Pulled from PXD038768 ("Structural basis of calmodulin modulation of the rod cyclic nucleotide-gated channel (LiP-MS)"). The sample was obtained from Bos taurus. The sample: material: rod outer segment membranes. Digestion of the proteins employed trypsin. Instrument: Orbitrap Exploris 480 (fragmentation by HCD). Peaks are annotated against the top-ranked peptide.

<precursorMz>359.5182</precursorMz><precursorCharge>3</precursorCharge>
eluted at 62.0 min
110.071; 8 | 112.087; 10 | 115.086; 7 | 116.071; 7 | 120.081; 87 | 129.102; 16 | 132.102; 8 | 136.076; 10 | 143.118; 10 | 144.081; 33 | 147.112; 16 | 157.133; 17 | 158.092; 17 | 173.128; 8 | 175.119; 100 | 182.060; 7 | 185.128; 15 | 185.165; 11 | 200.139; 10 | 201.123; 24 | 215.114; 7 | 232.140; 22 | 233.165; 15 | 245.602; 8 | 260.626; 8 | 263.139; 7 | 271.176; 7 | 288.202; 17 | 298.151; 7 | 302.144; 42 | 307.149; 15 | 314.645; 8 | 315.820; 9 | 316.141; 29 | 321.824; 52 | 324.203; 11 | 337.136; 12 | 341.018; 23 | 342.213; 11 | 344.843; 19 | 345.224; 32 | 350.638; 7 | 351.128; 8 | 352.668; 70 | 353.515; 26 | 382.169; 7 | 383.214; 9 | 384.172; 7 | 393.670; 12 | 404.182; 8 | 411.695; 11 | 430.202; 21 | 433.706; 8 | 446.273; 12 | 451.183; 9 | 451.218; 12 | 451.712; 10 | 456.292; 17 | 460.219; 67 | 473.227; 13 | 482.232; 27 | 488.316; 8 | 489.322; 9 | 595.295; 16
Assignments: 175.119 is y1; 232.140 is y2; 345.224 is y3; 446.273 is y4; 384.172 is y7 2+; 433.706 is y8 2+; 482.232 is y9 2+; 321.824 is y9 3+; 158.092 is y1-NH3; 215.114 is y2-NH3; 473.227 is y9-H2O 2+; 353.515 is precursor-H2O 3+; 112.087 is imm R-NH3
Leading candidate: IPVGPETLGR, carrying a calcium ion in place of two protons (+37.947 Da) at an undetermined site, probability 0.90
Protein match: ATP synthase F(1) complex catalytic subunit beta, mitochondrial (ATP5F1B, P00829)
Location: 134-143
Species: Bos taurus
Neutral mass: 1075.533 Da